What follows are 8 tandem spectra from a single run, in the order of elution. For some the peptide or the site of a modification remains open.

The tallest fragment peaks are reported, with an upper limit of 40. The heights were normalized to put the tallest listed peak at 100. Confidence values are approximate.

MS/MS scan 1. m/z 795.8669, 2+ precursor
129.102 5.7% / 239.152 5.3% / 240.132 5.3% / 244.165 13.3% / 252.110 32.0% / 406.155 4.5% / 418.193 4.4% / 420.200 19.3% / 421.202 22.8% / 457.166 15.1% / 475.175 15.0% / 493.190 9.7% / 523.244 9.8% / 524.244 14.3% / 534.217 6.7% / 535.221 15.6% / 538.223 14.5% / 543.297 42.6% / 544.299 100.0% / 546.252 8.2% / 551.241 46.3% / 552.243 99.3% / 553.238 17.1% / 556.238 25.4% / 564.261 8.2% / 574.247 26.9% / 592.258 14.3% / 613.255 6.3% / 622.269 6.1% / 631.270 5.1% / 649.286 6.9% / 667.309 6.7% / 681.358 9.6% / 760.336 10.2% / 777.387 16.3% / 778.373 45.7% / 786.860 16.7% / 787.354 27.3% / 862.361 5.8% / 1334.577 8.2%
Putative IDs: {"QKTEELNDNENEK": "60%", "something else": "40%"}
Measured neutral mass: 1589.719 Da
Peak labels: parent-NH3++ 787.35; parent-H2O++ 786.86; b10-H2O++ 592.26; y11 1334.58; b11-H2O++ 649.29; y7 862.36; y1-H2O 129.10; b2-H2O 239.15; b2-NH3 240.13

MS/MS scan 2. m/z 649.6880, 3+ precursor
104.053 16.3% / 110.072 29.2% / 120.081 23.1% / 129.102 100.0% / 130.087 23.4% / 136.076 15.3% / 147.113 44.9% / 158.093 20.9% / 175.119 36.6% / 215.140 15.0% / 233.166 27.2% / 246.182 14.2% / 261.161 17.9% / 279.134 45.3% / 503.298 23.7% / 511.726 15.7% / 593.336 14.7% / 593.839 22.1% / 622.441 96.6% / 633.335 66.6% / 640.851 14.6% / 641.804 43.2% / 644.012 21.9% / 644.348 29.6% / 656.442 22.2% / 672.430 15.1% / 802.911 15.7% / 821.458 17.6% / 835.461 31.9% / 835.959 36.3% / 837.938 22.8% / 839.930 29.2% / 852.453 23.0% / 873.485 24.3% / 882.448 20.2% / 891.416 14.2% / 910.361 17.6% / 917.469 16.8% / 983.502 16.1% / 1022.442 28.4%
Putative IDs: {"LREYAEGISGREQLAVR": "90%"}
Calculated mass: 1946.0334 Da | Backbone bonds with an ion: 4 of 16 | Measured neutral mass: 1946.042 Da
Peak labels: b5 633.34; y1 175.12; parent-NH3+++ iso1 644.35; parent-NH3+++ 644.01; y1-NH3 158.09; y16++ 917.47; immonium Y 136.08; y11++ 593.34

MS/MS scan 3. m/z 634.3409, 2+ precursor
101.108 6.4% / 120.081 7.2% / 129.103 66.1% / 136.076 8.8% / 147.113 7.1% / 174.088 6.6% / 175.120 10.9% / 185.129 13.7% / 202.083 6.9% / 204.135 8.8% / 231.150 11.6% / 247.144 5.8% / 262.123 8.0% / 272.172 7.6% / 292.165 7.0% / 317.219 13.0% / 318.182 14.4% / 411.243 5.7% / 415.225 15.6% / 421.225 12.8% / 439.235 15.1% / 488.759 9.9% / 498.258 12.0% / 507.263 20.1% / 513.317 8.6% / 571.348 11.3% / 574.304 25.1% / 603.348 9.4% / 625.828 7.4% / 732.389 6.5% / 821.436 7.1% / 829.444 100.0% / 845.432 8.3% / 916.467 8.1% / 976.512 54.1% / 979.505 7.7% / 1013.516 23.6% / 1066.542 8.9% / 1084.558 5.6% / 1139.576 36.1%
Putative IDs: {"KYFPESEVLR": "99%"}
Calculated mass: 1266.6608 Da | Backbone bonds with an ion: 6 of 9 | Measured neutral mass: 1266.667 Da
Peak labels: y7 829.44; y8 976.51; y9 1139.58; y7++ 415.23; b3 439.24; b3-H2O 421.23; y1 175.12; y8++ 488.76; y5 603.35; immonium Y 136.08; parent-NH3++ 625.83; immonium F 120.08; b2 292.17; y6 732.39; a1 101.11; a3 411.24

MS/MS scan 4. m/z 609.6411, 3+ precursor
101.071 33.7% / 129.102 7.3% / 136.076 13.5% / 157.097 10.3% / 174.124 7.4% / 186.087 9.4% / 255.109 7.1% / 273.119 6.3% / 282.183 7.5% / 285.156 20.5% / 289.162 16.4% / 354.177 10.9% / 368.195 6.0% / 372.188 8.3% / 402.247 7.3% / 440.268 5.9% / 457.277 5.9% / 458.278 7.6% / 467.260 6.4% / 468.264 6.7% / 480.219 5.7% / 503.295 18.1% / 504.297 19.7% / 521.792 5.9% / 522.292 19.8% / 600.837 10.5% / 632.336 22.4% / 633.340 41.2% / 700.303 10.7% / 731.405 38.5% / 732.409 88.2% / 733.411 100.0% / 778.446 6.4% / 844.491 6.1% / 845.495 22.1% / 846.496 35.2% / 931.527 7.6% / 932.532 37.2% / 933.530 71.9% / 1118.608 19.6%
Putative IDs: {"HVENYGYSVFNIEKK": "60%", "something else": "40%"}
Measured neutral mass: 1825.901 Da
Peak labels: immonium Y 136.08; b6 700.30; y1-H2O 129.10; y6 778.45; b4 480.22
Looks chimeric with: VGQSIVETIGGR/2 at m/z 608.34, with b2 157.10; b3 285.16; y3 289.16; b4 372.19; y4 402.25; y5 503.30; y6 632.34; y7 731.41; y8 844.49; y9 931.53

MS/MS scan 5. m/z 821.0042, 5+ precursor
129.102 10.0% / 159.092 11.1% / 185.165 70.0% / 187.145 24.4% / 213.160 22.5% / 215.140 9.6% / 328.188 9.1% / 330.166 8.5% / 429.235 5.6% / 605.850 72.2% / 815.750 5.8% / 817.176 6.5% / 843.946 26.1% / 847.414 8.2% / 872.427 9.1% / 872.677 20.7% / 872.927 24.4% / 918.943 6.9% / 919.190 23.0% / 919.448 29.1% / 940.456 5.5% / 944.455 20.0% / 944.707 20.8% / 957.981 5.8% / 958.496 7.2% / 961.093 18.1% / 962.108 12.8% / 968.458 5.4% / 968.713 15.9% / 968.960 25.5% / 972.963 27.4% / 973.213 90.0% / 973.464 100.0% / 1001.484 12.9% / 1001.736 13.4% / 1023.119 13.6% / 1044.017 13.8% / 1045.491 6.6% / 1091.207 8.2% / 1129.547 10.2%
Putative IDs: {"VIDTWTDSEGNKYYITKGDNNPTYDPELIRAEQVR": "60%", "something else": "40%"}
Measured neutral mass: 4099.985 Da
Peak labels: y10++ 605.85; a2 185.17; y14++ 843.95; b2 213.16; y18++ 1044.02; immonium W 159.09; b3 328.19; int IDT 330.17; y16++ 957.98; b4 429.24

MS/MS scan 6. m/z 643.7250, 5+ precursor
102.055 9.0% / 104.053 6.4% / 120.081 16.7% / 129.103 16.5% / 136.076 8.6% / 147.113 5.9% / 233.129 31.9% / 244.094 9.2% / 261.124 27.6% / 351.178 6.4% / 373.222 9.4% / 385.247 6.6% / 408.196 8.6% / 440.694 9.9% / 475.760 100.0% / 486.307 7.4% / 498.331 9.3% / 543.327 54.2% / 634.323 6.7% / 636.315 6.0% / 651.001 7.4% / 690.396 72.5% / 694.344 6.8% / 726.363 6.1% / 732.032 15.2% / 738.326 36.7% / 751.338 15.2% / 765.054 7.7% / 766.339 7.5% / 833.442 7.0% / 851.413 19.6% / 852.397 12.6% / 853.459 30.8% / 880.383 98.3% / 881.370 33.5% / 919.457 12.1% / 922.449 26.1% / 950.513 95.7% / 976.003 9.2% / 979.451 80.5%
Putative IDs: {"TRMSFDLAVNELGGHSLMMNEGEIHLGKK": "90%"}
Calculated mass: 3213.5733 Da | Backbone bonds with an ion: 7 of 28 | Measured neutral mass: 3213.589 Da
Peak labels: b6 738.33; b8 922.45; b7 851.41; immonium F 120.08; y1-H2O 129.10; y20+++ 732.03; y17++ 919.46; y18++ 976.00; immonium E 102.06; y21+++ 765.05; y18+++ 651.00; immonium M 104.05; y1 147.11
Looks chimeric with: NVHGLDDEVPYFGITPR/3 at m/z 643.66, with b3 351.18; y3 373.22; y4 486.31; y5 543.33; b6 636.32; y6 690.40; b7 751.34; y7 853.46; b8 880.38; y8 950.51; b9 979.45

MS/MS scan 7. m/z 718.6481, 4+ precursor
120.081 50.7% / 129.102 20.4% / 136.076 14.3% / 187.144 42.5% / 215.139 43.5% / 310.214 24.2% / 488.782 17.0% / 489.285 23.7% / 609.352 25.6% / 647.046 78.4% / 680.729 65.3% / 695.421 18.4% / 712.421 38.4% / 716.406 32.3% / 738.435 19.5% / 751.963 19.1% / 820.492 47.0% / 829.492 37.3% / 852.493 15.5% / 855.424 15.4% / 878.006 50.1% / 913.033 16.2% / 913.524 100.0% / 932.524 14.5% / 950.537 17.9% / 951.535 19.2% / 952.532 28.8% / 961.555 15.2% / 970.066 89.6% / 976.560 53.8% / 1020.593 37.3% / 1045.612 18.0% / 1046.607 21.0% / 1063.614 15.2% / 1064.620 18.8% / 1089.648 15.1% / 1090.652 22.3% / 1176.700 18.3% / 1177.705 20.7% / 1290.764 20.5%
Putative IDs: {"FSKELSYLAEDLAEVYIKKDLAAVR": "60%", "something else": "40%"}
Measured neutral mass: 2870.563 Da
Peak labels: immonium F 120.08; y17++ 952.53; y10 iso1 1177.71; y13++ 738.44; y10 1176.70; y15++ 852.49; b7 855.42; immonium Y 136.08
Looks chimeric with: LTIADHLVSLLFIERLNGK/3 at m/z 718.09, with b2 215.14; y6 716.41; y7 829.49; b9 950.54; y8 976.56; b10 1063.61; y9 1089.65

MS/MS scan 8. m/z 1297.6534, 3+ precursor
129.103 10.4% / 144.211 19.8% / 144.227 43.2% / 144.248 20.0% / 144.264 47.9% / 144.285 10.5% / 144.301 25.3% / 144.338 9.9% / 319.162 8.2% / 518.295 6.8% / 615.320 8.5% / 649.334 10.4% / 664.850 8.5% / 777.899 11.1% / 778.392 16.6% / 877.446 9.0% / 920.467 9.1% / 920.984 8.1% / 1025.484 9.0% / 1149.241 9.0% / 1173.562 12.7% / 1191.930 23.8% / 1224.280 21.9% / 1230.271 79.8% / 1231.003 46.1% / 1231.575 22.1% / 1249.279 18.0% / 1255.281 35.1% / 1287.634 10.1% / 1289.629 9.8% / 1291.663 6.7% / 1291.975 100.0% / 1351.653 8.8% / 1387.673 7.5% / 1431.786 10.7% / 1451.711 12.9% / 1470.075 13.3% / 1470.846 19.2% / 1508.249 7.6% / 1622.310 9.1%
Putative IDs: {"GSSGSTRPLRTEVPEWVSMSAEDIEAKIVEMAKDGK": "90%"}
Calculated mass: 3889.9190 Da | Backbone bonds with an ion: 10 of 35 | Measured neutral mass: 3889.938 Da
Peak labels: parent-NH3+++ 1291.98; b15++ 777.90; y13 1431.79; y6 649.33; y1-H2O 129.10; b17++ 920.47; y8 877.45; b25++ 1351.65; b12++ 615.32; b13++ 664.85; y3 319.16; y25-NH3++ 1387.67; y5 518.30

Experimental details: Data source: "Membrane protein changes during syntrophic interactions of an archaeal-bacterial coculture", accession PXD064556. Organisms in this study: Nitratidesulfovibrio vulgaris str. Hildenborough and Methanococcus maripaludis S2. Recorded for this sample: treatment: monoculture; material: whole cells; medium: CCMA medium, anaerobic, 37 °C; time: stationary phase. enzyme=trypsin. The mass spectrometer used was Orbitrap Exploris 480, with HCD as the fragmentation method.